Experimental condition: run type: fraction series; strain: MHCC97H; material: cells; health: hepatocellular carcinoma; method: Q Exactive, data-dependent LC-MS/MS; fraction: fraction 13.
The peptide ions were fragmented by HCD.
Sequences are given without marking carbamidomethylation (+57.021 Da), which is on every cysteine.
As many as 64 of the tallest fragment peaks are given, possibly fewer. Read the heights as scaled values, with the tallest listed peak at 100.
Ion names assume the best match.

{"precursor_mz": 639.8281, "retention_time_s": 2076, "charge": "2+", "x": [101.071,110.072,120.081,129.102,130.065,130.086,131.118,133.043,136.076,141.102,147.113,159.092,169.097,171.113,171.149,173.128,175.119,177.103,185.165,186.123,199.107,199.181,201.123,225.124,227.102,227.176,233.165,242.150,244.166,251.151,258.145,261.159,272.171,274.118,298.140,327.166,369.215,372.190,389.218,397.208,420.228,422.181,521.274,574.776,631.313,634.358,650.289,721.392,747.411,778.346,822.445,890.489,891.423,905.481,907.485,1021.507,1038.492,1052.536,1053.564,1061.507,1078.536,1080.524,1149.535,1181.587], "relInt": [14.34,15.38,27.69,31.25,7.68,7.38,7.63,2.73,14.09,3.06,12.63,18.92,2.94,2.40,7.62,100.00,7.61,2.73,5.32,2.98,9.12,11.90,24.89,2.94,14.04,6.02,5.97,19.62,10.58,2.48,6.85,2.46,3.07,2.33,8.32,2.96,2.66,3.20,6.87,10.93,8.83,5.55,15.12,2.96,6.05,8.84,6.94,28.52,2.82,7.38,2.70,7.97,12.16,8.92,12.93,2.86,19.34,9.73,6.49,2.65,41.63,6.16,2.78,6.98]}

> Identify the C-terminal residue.
That is lysine (K).

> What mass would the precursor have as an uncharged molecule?
The calculation (m/z − 1.00728) × 2 returns 1277.642 Da.

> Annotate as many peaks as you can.
147.113,y_1
420.228,y_3
521.274,y_4
634.358,y_5
721.392,y_6
1021.507,y_8
1078.536,y_9
201.123,b_2
258.145,b_3
372.190,b_4
129.102,y_1-H2O
130.086,y_1-NH3
1061.507,y_9-NH3
173.128,a_2
631.313,precursor-NH3++
274.118,WS internal
133.043,imm C(cam)
159.092,imm W

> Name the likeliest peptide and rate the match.
TVGNWSLTCLK, 99%